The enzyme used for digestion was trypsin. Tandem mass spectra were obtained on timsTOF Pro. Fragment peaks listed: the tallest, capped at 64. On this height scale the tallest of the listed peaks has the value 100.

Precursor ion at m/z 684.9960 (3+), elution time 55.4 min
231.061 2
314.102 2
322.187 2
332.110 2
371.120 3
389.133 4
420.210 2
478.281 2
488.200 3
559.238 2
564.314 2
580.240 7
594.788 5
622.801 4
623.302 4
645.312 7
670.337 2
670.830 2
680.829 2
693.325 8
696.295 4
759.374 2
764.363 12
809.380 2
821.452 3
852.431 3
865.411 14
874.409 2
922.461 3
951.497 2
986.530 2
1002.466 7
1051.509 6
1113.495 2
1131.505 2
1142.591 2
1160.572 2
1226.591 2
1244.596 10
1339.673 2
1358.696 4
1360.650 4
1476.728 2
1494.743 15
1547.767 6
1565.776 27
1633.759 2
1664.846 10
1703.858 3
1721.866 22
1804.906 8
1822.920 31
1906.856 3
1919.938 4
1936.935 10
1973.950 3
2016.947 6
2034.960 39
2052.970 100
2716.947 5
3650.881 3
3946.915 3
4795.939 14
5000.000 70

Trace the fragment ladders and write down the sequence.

Neutral precursor mass: 2051.966 Da, from m/z 684.9960 at charge 3+.

y ions read from the C-terminal end; the starting point is water plus a proton (19.018):
y(n) 420.210: +401.192 = residues not identified by this step
y(n) 580.240: +160.030 = C(+57.02)
y(n) 693.325: +113.085 = L/I
y(n) 764.363: +71.038 = A
y(n) 865.411: +101.048 = T
y(n) 1002.466: +137.055 = H
y(n) 1131.505: +129.039 = E
y(n) 1244.596: +113.091 = L/I
y(n) 1494.743: +250.147 = a gap that fits H + L/I (order open)
y(n) 1565.776: +71.033 = A
y(n) 1664.846: +99.070 = V
y(n) 1721.866: +57.020 = G
y(n) 1822.920: +101.054 = T
Step from the final y ion to the whole peptide (MH+): 230.05 = a mass that would fit D + D

b series read N-terminus first; origin at a proton (1.007):
b2 231.061: +230.054 = a mass that would fit D + D
b3 332.110: +101.049 = T
b4 389.133: +57.023 = G
b5 488.200: +99.067 = V
b6 559.238: +71.038 = A
b7 696.295: +137.057 = H
b8 809.380: +113.085 = L/I
b9 922.461: +113.081 = L/I
b10 1051.509: +129.048 = E
b(n) 1360.650: +309.141 = residues not identified by this step
b(n) 1633.759: +273.109 = a gap that fits C(+57.02) + L/I, or S + W (order open)
b(n) 1906.856: +273.097 = a gap that fits C(+57.02) + L/I, or S + W (order open)
MH+ - H2O - last b ion: 128.11 = K

Combined: (230.054 Da)TGVAHLLEHTALC[Carbamidomethyl](273.097 Da)K. These steps give only the mass of each gap. Read L as L or I.

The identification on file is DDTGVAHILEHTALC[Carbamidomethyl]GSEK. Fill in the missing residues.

DD accounts for the 230.054 gap (calc. 230.054).
GSE accounts for the 273.097 gap (calc. 273.096).
The whole peptide comes to 2051.958 Da, against 2051.966 measured.

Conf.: almost certain
Peaks accounted for: 231.061 (b2), 314.102 (b3-H2O), 322.187 (internal AHI), 332.110 (b3), 371.120 (b4-H2O), 389.133 (b4), 420.210 (y4), 488.200 (b5), 559.238 (b6), 580.240 (y5), 594.788 (b11²⁺), 622.801 (y11²⁺), 623.302 (y11²⁺ iso1), 645.312 (b12²⁺), 670.337 (y12-H2O²⁺), 670.830 (y12-NH3²⁺), 680.829 (b13²⁺), 693.325 (y6), 696.295 (b7), 764.363 (y7), 809.380 (b8), 852.431 (y16-H2O²⁺), 865.411 (y8), 922.461 (b9), 1002.466 (y9), 1051.509 (b10), 1113.495 (y10-H2O), 1131.505 (y10), 1226.591 (y11-H2O), 1244.596 (y11), 1339.673 (y12-H2O), 1360.650 (b13), 1476.728 (y13-H2O), 1494.743 (y13), 1547.767 (y14-H2O), 1565.776 (y14), 1633.759 (b15), 1664.846 (y15), 1703.858 (y16-H2O), 1721.866 (y16), 1804.906 (y17-H2O), 1822.920 (y17), 1906.856 (b18), 1919.938 (y18-H2O), 2052.970 (p)